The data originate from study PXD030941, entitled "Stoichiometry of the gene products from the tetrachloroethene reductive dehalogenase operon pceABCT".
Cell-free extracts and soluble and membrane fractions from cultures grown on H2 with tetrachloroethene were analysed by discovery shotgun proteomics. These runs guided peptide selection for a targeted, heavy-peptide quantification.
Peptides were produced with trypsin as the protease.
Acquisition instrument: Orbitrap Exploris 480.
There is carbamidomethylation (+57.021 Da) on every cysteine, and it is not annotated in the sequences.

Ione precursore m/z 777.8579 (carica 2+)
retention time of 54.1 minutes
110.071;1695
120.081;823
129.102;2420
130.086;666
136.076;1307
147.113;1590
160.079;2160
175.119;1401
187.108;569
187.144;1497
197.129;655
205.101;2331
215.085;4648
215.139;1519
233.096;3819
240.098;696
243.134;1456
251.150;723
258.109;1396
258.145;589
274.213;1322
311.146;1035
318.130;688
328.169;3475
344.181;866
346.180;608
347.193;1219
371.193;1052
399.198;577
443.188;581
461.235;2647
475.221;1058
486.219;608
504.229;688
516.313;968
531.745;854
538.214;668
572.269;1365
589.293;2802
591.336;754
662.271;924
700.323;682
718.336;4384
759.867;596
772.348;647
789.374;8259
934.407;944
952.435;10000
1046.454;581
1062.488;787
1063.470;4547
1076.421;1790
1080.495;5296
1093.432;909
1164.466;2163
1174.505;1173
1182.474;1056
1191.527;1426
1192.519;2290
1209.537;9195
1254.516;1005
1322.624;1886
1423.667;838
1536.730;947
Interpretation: MTIEQYAEQNAEK
Confidence: near certain, 99%
Also possible: none
Modifications: none | Elemental formula: C65H103N17O25S | Theoretical neutral mass: 1553.7032 Da | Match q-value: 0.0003 | Measured neutral mass: 1553.701 Da | Stretches of unproven order: A11-E12
Fragment annotation:
129.102	y1-H2O+
130.086	y1-NH3+
136.076	imm. Y
147.113	y1+
187.144	int TI-CO
197.129	int TI-H2O
205.101	a2+
215.085	b2-H2O+
215.139	int TI
233.096	b2+
240.098	int EQ-H2O
243.134	int IE
258.109	int EQ
258.145	y2-H2O+
328.169	b3-H2O+
344.181	int TIE
346.180	b3+
347.193	y3+
371.193	int IEQ
443.188	int AEQN
461.235	y4+
475.221	b4+
531.745	y9-H2O++
572.269	y5-NH3+
589.293	y5+
700.323	y6-H2O+
718.336	y6+
772.348	y7-NH3+
789.374	y7+
952.435	y8+
1062.488	y9-H2O+
1063.470	y9-NH3+
1080.495	y9+
1191.527	y10-H2O+
1192.519	y10-NH3+
1209.537	y10+
1322.624	y11+
1423.667	y12+